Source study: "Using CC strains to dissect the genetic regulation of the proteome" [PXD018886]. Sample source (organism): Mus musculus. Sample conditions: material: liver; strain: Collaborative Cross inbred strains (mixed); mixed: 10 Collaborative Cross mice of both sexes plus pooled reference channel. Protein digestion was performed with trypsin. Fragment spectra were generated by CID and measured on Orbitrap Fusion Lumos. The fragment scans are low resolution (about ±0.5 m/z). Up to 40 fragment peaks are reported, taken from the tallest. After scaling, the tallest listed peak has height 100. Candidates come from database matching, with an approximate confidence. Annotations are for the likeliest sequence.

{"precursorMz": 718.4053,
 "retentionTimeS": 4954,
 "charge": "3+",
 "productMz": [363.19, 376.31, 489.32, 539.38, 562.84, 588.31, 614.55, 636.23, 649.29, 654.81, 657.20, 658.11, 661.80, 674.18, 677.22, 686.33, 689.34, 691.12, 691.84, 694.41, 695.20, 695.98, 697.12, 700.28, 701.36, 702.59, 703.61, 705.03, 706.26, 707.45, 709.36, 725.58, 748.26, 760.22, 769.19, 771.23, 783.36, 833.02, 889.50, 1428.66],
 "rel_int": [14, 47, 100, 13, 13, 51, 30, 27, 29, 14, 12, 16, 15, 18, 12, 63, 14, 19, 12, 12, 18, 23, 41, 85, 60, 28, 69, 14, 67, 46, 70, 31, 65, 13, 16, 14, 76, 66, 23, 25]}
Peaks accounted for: 376.31 (y1 +K[TMT6plex]); 489.32 (y2 +L); 588.31 (y3 +V); 725.58 (y4 +H); 363.19 (y4(2+)); 654.81 (y8(2+)); 703.61 (y9(2+) +P); 649.29 (b4); 748.26 (b5 +V); 658.11 (b9(2+)); 1428.66 (b10 +I); 783.36 (b11(2+) +H); 833.02 (b12(2+) +V); 889.50 (b13(2+) +L)
Candidate sequences:
1. [TMT6plex]-GQAYVPC[Carbamidomethyl]YFIHVLK[TMT6plex] (0.99)
Mods: a TMT 6/10/11-plex tag on the N-terminus, carbamidomethylation on C7 and a TMT 6/10/11-plex tag on K14
Formula: C97[13C]8H159N21[15N]2O23S
Monoisotopic mass: 2152.1909 Da
Precursor error: +1.5 ppm
Matched intensity: 45%
Source protein: Glycine N-methyltransferase (Gnmt, Q9QXF8)
Observed mass: 2152.194 Da